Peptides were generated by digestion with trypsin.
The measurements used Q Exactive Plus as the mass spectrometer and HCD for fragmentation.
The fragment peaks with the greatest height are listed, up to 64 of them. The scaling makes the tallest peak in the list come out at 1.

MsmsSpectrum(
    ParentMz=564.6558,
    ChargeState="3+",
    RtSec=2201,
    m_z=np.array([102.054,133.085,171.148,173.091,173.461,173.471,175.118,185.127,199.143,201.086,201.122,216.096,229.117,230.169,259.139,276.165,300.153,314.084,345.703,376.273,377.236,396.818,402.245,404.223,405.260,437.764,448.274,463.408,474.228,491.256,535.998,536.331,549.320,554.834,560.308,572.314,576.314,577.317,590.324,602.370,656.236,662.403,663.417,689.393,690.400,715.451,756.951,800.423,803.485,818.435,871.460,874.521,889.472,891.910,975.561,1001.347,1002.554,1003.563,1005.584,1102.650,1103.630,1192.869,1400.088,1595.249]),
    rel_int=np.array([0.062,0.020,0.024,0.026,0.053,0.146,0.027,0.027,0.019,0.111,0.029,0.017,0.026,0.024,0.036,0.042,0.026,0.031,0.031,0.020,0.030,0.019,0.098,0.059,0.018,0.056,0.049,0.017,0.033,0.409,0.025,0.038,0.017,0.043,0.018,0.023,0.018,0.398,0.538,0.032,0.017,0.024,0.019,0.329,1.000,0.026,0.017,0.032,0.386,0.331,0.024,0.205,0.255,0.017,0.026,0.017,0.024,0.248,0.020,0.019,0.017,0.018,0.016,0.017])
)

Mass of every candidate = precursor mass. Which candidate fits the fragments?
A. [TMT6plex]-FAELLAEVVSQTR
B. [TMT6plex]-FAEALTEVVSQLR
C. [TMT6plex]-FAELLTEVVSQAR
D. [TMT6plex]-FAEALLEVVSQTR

The answer is A. The b and y ions that match come to 16 for A, 5 for B, 9 for C and 13 for D.

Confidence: very strong
Fragment annotation:
mz,ion
102.054,imm E
171.148,internal VV-CO
173.091,internal AE-CO
175.118,y(1)
185.127,internal LA
199.143,internal VV
201.086,internal AE
201.122,internal EV-CO
216.096,internal SQ
229.117,internal EV
230.169,cleaved tag
259.139,y(2)-NH3
276.165,y(2)
300.153,internal AEV
377.236,b(1)
404.223,y(3)
448.274,b(2)
474.228,y(4)-NH3
491.256,y(4)
549.320,a(3)
572.314,y(5)-H2O
577.317,b(3)
590.324,y(5)
662.403,a(4)
689.393,y(6)
690.400,b(4)
800.423,y(7)-H2O
803.485,b(5)
818.435,y(7)
871.460,y(8)-H2O
874.521,b(6)
889.472,y(8)
975.561,a(7)
1002.554,y(9)
1003.563,b(7)